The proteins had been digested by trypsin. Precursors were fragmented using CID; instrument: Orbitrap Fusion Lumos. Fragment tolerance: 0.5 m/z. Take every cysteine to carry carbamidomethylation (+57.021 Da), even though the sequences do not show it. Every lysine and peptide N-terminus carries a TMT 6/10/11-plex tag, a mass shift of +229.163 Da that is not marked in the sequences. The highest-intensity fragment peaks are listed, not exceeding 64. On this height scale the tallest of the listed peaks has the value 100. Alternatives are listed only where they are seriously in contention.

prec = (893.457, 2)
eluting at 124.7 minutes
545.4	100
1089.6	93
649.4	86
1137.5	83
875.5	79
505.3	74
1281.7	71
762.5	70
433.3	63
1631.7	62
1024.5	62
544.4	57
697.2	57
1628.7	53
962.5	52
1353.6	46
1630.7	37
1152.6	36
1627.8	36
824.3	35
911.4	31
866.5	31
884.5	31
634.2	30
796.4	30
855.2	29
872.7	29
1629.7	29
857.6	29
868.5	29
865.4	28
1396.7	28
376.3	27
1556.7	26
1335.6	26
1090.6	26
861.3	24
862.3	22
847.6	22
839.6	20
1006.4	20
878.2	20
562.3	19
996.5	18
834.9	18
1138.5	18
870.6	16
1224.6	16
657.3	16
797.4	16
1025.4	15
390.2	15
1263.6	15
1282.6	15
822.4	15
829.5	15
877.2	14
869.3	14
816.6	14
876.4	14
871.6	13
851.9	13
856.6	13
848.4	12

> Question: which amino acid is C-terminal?
K = lysine.

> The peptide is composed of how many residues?
11 residues in total.

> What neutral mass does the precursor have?
Evaluating 2 × (m/z − 1.00728) gives 1784.899 Da.

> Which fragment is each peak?
376.3: y1 | 433.3: y2 | 562.3: y3 | 649.4: y4 | 762.5: y5 | 875.5: y6 | 962.5: y7 | 1152.6: y8 | 1281.7: y9 | 1396.7: y10 | 390.2: b1 | 505.3: b2 | 634.2: b3 | 824.3: b4 | 911.4: b5 | 1024.5: b6 | 1137.5: b7 | 1224.6: b8 | 1353.6: b9 | 544.4: y3-H2O | 857.6: y6-H2O | 1263.6: y9-H2O | 1006.4: b6-H2O | 1335.6: b9-H2O | 796.4: a4 | 996.5: a6 | 884.5: precursor-H2O^2+ | 876.4: y6 isotope | 1025.4: b6 isotope | 1138.5: b7 isotope | 1282.6: y9 isotope

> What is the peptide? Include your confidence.
CDEW(+3.99)SIISEGK
Confidence: probable

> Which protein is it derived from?
Serotransferrin (Tf, Q921I1), residues 373 to 383; number of other genes with the same peptide: 1.

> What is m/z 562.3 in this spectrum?
m/z 562.3 = y3; the last 3 residues (EGK), charge 1+.